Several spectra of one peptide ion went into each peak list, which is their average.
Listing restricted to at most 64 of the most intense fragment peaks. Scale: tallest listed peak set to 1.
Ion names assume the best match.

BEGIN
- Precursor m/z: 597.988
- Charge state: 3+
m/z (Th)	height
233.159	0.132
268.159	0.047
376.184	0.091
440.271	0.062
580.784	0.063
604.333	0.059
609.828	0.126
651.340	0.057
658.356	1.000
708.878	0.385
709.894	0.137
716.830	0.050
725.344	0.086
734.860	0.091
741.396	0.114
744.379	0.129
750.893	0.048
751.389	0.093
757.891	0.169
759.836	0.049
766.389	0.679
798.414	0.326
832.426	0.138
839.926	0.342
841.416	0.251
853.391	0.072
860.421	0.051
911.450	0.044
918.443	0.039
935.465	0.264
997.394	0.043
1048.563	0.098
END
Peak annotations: y5 at 604.333, y6 at 741.396, y7 at 798.414, y8 at 935.465, y9 at 1048.563, y11²⁺ at 609.828, y12²⁺ at 658.356, y13²⁺ at 708.878, y14²⁺ at 766.389, y15²⁺ at 839.926, b3 at 376.184, b7 at 744.379, y8-NH3 at 918.443, y14-NH3²⁺ at 757.891, a2 at 233.159, internal PGL at 268.159
Rank 1: LFDTPGLLHGHQLTSR
Est. probability: 0.99
Modifications: none
Share of listed intensity explained: 75%

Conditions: The sample is from Zea mays. MS/MS fragmentation: CID.